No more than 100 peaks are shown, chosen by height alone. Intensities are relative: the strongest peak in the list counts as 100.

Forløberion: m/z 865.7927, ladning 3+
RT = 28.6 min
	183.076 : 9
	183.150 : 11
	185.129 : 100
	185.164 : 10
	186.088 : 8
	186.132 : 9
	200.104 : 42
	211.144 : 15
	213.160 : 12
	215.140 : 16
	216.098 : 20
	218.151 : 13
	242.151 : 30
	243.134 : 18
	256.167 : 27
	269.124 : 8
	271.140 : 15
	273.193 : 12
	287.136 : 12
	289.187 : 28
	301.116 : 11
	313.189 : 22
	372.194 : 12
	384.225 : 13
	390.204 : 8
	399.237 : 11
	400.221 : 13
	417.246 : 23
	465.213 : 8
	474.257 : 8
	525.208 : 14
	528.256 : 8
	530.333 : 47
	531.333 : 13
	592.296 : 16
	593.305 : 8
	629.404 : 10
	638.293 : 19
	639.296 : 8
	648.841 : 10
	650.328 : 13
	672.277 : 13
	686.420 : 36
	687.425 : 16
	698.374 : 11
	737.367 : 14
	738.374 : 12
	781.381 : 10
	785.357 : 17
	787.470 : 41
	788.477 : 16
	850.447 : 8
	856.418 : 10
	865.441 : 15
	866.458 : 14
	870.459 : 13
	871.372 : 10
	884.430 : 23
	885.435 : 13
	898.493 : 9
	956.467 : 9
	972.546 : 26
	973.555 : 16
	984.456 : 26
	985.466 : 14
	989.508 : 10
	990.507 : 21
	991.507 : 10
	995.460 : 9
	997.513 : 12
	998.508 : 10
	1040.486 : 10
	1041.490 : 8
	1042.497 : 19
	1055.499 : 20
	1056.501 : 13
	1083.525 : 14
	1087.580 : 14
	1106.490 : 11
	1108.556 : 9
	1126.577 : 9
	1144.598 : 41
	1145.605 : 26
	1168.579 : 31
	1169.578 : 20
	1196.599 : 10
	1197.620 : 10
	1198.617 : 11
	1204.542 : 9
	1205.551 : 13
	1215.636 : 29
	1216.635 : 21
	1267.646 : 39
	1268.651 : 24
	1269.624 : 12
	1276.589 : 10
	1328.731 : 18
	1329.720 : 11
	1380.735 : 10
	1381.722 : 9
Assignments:
* 185.129 = b2
* 185.164 = internal LV-CO
* 186.088 = internal GQ
* 186.132 = b2 13C
* 200.104 = internal AQ
* 213.160 = internal LV
* 218.151 = y2
* 242.151 = internal LQ
* 256.167 = b3
* 269.124 = internal GQT-H2O
* 271.140 = internal QAA
* 287.136 = internal GQT
* 289.187 = y3
* 301.116 = internal DGQ
* 313.189 = internal LAQ
* 384.225 = b4
* 399.237 = y4-H2O
* 400.221 = y4-NH3
* 417.246 = y4
* 528.256 = b11++
* 530.333 = y5
* 531.333 = y5 13C
* 629.404 = y6
* 686.420 = y7
* 687.425 = y7 13C
* 787.470 = y8
* 788.477 = y8 13C
* 898.493 = y9-NH3
* 956.467 = a10
* 972.546 = y10
* 973.555 = y10 13C
* 984.456 = b10
* 985.466 = b10 13C
* 1055.499 = b11
* 1056.501 = b11 13C
* 1087.580 = y11
* 1126.577 = y12-H2O
* 1144.598 = y12
* 1145.605 = y12 13C
* 1168.579 = b12
* 1169.578 = b12 13C
* 1197.620 = y13-H2O
* 1198.617 = y13-NH3
* 1215.636 = y13
* 1216.635 = y13 13C
* 1267.646 = b13
* 1268.651 = b13 13C
* 1328.731 = y14
* 1380.735 = b14
Best match: ALAQFSGGDHALVIAGDGQTGVLQAAK
Conf.: 0.99
Modified residues: none | Formula: C113H183N33O37 | Monoisotopic mass: 2594.3453 Da | Error: +4.2 ppm | Backbone bonds with an ion: 18 of 26 | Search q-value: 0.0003 | Source protein: Large ribosomal subunit protein uL4 (rplD, A0A0K2G9L7) | Location: 142-168 | Measured neutral mass: 2594.356 Da

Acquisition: The sample comes from Nitrospira moscoviensis. Sample details: strain: M-1; genome: NZ_CP011801.1; material: cells; medium: NOB mineral salts medium with nitrite; setting: membrane bioreactor, steady state; extract: membrane protein fraction (DDM solubilised). Digestion enzyme: trypsin. These spectra were measured on Q Exactive.